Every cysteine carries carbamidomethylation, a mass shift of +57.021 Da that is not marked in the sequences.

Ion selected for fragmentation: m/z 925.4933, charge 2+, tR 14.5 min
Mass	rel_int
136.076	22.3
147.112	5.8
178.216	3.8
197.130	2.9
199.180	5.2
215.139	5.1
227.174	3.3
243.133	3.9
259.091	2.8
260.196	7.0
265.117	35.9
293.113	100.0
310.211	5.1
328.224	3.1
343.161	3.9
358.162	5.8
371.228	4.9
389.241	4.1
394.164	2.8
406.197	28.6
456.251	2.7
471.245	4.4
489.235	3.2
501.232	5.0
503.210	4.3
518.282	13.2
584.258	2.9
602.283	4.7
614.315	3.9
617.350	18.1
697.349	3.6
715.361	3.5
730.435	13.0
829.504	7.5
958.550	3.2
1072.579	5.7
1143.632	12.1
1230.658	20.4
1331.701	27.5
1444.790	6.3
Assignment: YELLTSANEVIVEEIK
Reliability: very high, 99%
PTMs: none; Elemental formula: C83H136N18O29; Monoisotopic mass: 1848.9721 Da; Backbone bonds with an ion: 14 of 15; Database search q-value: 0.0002; Residues the ladder does not order: Y1-E2
Matched peaks: y1 at 147.112, y2 at 260.196, y3 at 389.241, y4 at 518.282, y5 at 617.350, y6 at 730.435, y7 at 829.504, y8 at 958.550, y9 at 1072.579, y10 at 1143.632, y11 at 1230.658, y12 at 1331.701, y13 at 1444.790, b2 at 293.113, b3 at 406.197, y3-H2O at 371.228, a2 at 265.117, int. LT-H2O at 197.130, int. LL-CO at 199.180, int. LT at 215.139, int. LL at 227.174, int. EL at 243.133, int. EE at 259.091, int. LLT-H2O at 310.211, int. LLT at 328.224, int. NEV at 343.161, int. VEE at 358.162, int. IVEE at 471.245, immonium Y at 136.076

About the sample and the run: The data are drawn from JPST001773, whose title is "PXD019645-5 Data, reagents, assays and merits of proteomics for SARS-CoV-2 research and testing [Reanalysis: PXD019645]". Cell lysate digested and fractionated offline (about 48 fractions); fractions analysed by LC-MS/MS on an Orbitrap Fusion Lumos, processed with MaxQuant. The proteins had been digested by trypsin. Source instrument: Orbitrap Fusion Lumos.